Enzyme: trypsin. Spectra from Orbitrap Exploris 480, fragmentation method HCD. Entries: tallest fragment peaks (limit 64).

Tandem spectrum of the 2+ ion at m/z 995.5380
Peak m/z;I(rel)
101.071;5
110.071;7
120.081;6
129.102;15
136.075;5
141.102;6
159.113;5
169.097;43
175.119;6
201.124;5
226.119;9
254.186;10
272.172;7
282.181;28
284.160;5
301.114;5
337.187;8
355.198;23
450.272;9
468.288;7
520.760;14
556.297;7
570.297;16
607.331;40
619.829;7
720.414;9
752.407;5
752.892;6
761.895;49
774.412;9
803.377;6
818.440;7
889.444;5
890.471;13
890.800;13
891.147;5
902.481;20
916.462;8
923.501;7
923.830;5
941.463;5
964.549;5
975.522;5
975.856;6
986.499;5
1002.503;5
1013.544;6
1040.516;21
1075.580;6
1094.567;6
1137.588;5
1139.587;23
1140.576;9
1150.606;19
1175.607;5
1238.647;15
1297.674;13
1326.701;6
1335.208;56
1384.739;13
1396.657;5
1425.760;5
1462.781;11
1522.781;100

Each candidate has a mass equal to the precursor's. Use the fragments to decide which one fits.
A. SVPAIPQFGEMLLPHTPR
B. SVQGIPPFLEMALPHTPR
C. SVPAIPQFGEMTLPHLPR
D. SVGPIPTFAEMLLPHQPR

Choose A, SVPAIPQFGEMLLPHTPR. The number of matched b and y ions is 14 for A, 5 for B, 12 for C and 3 for D.

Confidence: confident
Peak annotations: 101.07 -> Imm-Q, 110.07 -> Imm-H, 120.08 -> Imm-F, 159.11 -> a2, 169.10 -> b2-H2O, 175.12 -> y1, 226.12 -> internal PQ, 272.17 -> y2, 282.18 -> internal PAI, 284.16 -> b3, 337.19 -> b4-H2O, 355.20 -> b4, 450.27 -> b5-H2O, 468.29 -> b5, 607.33 -> y5, 720.41 -> y6, 752.89 -> y13-H2O 2+, 761.90 -> y13 2+, 818.44 -> y14 2+, 902.48 -> y16 2+, 964.55 -> y8, 1075.58 -> y9-H2O, 1150.61 -> y10, 1297.67 -> y11, 1462.78 -> b14-H2O, 1522.78 -> y13